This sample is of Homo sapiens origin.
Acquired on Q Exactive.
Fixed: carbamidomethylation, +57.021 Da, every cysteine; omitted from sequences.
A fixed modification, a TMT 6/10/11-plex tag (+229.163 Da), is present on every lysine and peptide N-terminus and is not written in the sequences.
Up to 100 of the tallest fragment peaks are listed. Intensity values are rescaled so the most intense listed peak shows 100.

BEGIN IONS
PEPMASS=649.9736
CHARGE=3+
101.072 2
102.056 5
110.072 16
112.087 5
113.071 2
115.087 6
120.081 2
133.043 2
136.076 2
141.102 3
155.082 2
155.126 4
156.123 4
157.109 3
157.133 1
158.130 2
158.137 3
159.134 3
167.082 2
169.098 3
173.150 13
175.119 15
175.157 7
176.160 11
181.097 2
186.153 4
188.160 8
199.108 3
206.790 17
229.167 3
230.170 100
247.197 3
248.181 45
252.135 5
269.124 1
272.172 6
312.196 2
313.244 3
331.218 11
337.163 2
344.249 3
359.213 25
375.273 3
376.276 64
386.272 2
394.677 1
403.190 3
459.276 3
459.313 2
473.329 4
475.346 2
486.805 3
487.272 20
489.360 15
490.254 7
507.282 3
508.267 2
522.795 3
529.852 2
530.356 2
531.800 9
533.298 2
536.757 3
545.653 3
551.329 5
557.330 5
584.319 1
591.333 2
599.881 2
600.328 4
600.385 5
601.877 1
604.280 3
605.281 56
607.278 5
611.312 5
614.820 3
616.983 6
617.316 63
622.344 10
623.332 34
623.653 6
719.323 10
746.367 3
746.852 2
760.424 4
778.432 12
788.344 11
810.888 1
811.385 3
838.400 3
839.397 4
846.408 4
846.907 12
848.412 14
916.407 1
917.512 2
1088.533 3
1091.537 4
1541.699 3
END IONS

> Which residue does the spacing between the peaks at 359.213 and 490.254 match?
The peaks are 131.041 apart, matching methionine (M) with residue mass 131.040.

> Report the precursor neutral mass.
Subtract 1.00728 from the m/z and multiply the result by 3: 1946.899 Da.

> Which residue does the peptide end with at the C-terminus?
The residue is lysine (K).

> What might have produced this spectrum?
EMDNS[Phospho]QRECIK
Chance of being right: 99%

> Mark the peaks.
230.170 (whole tag), 376.276 (y_1), 617.316 (parent-H3PO4+++), 605.281 (b_3), 623.332 (y_8-H3PO4++), 359.213 (b_1), 489.360 (y_2), 778.432 (y_4), 331.218 (a_1), 788.344 (b_5-H3PO4), 719.323 (b_4), 531.800 (y_6++), 490.254 (b_2), 112.087 (R-NH3 immonium), 102.056 (E immonium), 760.424 (y_4-H2O), 536.757 (b_7-H3PO4++), 522.795 (y_6-H2O++), 746.367 (y_10-H3PO4++), 133.043 (C(cam) immonium), 101.072 (Q immonium), 917.512 (y_5-NH3), 916.407 (b_6-H3PO4)

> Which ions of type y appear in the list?
y1, y2, y4 and y6.

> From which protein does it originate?
Serine-protein kinase ATM (ATM, Q13315), residues 2238 to 2248.

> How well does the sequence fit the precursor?
Theoretical m/z 649.9738; mass error -0.4 ppm.

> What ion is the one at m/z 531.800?
m/z 531.800: y_6++, the last 6 residues (QRECIK), charge 2+.